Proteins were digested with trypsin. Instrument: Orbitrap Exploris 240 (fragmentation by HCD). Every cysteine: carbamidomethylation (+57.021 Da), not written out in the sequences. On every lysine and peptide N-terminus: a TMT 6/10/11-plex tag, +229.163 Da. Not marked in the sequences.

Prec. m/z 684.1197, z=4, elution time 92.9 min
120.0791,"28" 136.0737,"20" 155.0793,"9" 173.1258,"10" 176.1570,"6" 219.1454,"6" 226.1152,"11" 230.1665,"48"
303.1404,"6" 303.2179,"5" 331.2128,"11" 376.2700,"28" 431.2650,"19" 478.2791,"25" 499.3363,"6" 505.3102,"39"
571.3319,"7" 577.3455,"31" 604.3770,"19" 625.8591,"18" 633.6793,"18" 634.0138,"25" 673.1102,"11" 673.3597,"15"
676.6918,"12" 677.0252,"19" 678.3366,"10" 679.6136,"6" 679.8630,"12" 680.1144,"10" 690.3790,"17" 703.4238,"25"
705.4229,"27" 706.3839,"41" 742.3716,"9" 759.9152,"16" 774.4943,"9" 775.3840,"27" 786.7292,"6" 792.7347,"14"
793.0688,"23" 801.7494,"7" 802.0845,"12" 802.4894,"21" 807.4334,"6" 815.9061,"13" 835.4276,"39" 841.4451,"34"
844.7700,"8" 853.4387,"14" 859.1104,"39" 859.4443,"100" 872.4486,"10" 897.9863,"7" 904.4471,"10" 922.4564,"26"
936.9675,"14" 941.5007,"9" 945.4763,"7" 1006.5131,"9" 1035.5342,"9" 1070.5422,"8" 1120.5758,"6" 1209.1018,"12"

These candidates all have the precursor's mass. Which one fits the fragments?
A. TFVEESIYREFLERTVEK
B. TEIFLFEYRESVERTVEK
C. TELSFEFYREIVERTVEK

A = TFVEESIYREFLERTVEK. Matched fragment ions of the b and y series: 21 for A, 11 for B and 12 for C.

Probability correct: 99%
Explained peaks:
* 376.2700 = y1
* 505.3102 = y2
* 604.3770 = y3
* 705.4229 = y4
* 431.2650 = y5^2
* 625.8591 = y8^2
* 690.3790 = y9^2
* 633.6793 = y13^3
* 676.6918 = y14^3
* 801.7494 = y17^3
* 331.2128 = b1
* 478.2791 = b2
* 577.3455 = b3
* 706.3839 = b4
* 835.4276 = b5
* 922.4564 = b6
* 1035.5342 = b7
* 742.3716 = b10^2
* 815.9061 = b11^2
* 872.4486 = b12^2
* 936.9675 = b13^2
* 786.7292 = b17^3
* 759.9152 = y10-NH3^2
* 841.4451 = y11-NH3^2
* 897.9863 = y12-NH3^2
* 941.5007 = y13-NH3^2
* 1070.5422 = y15-NH3^2
* 904.4471 = b6-H2O
* 1006.5131 = b14-NH3^2
* 303.2179 = a1
* 807.4334 = a5
* 679.6136 = precursor-H2O^4
* 679.8630 = precursor-NH3^4
* 120.0791 = imm(F)
* 136.0737 = imm(Y)
* 230.1665 = tag ion
* 634.0138 = y13^3 isotope
* 677.0252 = y14^3 isotope
* 680.1144 = precursor-NH3^4 isotope
* 802.0845 = y17^3 isotope